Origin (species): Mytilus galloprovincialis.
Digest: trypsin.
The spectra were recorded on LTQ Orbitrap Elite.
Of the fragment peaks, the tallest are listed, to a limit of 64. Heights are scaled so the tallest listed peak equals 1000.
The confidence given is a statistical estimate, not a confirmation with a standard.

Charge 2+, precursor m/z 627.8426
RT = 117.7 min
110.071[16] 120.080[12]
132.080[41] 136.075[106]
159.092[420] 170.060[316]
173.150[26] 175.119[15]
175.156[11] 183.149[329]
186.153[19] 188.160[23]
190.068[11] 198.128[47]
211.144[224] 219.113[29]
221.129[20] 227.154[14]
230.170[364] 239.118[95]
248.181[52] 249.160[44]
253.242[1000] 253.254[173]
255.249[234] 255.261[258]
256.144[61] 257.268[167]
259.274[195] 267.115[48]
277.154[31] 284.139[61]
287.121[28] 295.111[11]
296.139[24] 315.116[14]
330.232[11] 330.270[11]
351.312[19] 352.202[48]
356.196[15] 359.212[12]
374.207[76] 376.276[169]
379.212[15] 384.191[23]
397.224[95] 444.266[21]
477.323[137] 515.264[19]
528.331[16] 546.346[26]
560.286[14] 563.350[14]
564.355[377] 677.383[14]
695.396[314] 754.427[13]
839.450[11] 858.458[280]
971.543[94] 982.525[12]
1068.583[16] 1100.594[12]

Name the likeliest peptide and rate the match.
WPLYMSTK[TMT6plex] 0.99

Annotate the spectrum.
  136.075 imm(Y)
  159.092 imm(W)
  230.170 intact tag
  256.144 a2
  284.139 b2
  374.207 PLY internal
  376.276 y1
  379.212 b3-18
  397.224 b3
  477.323 y2
  546.346 y3-18
  560.286 b4
  564.355 y3
  677.383 y4-18
  695.396 y4
  858.458 y5
  971.543 y6

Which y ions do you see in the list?
y1, y2, y3, y4, y5 and y6.

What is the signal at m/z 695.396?
The peak at m/z 695.396 is assigned to y4, which represents the last 4 residues (MSTK), charge 1+.